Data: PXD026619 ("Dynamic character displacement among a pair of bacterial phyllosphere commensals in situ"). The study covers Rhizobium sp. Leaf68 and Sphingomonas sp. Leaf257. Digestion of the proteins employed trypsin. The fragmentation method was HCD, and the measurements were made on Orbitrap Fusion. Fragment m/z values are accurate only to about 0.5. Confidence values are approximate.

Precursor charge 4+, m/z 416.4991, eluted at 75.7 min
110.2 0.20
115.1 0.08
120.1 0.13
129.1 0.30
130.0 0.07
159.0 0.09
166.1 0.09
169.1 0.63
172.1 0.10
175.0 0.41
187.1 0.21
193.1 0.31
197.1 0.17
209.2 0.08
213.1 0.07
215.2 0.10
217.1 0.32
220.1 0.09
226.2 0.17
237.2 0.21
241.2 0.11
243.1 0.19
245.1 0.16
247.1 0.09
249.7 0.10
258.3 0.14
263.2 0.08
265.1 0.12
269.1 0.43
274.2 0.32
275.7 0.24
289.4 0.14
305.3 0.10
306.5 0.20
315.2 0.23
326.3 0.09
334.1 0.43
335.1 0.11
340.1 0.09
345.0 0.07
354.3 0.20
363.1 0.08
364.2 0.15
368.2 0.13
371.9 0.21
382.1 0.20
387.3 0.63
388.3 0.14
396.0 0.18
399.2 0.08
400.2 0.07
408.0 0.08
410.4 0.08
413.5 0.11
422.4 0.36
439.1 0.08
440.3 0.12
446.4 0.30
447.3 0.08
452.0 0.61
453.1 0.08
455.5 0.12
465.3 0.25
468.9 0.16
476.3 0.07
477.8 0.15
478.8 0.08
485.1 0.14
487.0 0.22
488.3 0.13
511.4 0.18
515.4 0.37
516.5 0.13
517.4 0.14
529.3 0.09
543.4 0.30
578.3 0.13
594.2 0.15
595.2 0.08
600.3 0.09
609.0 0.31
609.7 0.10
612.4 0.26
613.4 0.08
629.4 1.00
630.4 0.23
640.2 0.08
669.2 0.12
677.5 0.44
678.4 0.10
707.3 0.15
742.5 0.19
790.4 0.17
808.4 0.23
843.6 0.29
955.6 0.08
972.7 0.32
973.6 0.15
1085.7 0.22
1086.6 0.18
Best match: IPVHMIETINKLVR [0.70] or IPVHMIETINKIVR [0.25]
Assigned peaks, taking the likeliest candidate: 175.0 -> y1; 274.2 -> y2; 387.3 -> y3; 515.4 -> y4; 629.4 -> y5; 742.5 -> y6; 843.6 -> y7; 422.4 -> y7(2+); 972.7 -> y8; 487.0 -> y8(2+); 1085.7 -> y9; 543.4 -> y9(2+); 609.0 -> y10(2+); 677.5 -> y11(2+); 452.0 -> y11(3+); 578.3 -> b5; 612.4 -> y5-17; 955.6 -> y8-17; 193.1 -> b2-18; 110.2 -> imm(H); 388.3 -> y3 isotope; 516.5 -> y4 isotope; 613.4 -> y5-17 isotope; 630.4 -> y5 isotope; 973.6 -> y8 isotope; 1086.6 -> y9 isotope